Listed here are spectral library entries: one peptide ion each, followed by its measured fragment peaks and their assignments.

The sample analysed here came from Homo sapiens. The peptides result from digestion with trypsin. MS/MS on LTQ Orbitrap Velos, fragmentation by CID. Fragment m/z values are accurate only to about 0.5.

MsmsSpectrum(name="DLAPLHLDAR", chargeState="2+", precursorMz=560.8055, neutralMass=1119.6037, peaks=[(183.2, 8.3), (199.2, 10.3), (201.1, 45.8, "a2"), (207.6, 10.8), (229.2, 17.3, "b2"), (245.4, 5.9), (246.3, 68.0, "y2"), (247.2, 15.2), (300.3, 10.2, "b3"), (306.8, 6.3), (367.9, 6.8), (398.7, 6.9), (411.3, 89.4, "y7++"), (412.1, 5.9), (413.4, 12.2), (421.9, 13.4), (430.7, 8.6), (445.0, 12.2), (445.8, 16.6), (447.0, 25.8, "y8++"), (453.3, 11.5), (468.4, 15.2), (474.6, 26.7), (481.3, 11.0), (499.9, 17.8), (503.5, 9.4, "y9++"), (504.3, 6.0), (506.4, 8.5), (510.1, 17.6), (514.0, 9.8), (516.7, 7.6), (530.1, 22.4), (531.3, 10.0), (537.4, 6.0), (542.2, 8.5), (543.3, 24.9), (551.6, 63.2, "p-H2O++"), (552.5, 34.2), (576.5, 22.4), (596.7, 16.5), (611.4, 14.7, "y5"), (619.4, 26.8), (635.5, 12.2), (647.6, 7.4, "b6"), (670.9, 28.8), (674.9, 27.2), (676.1, 19.3), (686.6, 26.2), (688.6, 7.0), (706.5, 20.4, "y6-H2O"), (720.4, 14.5), (725.4, 13.5), (733.6, 13.3), (734.5, 5.9), (743.6, 7.2), (757.0, 19.5), (761.6, 7.7), (821.4, 100.0, "y7"), (822.4, 23.5, "y7 M+1"), (823.1, 8.4), (850.8, 7.6), (875.6, 55.1, "b8"), (876.7, 53.5), (892.6, 16.4, "y8")])
P(correct): 0.98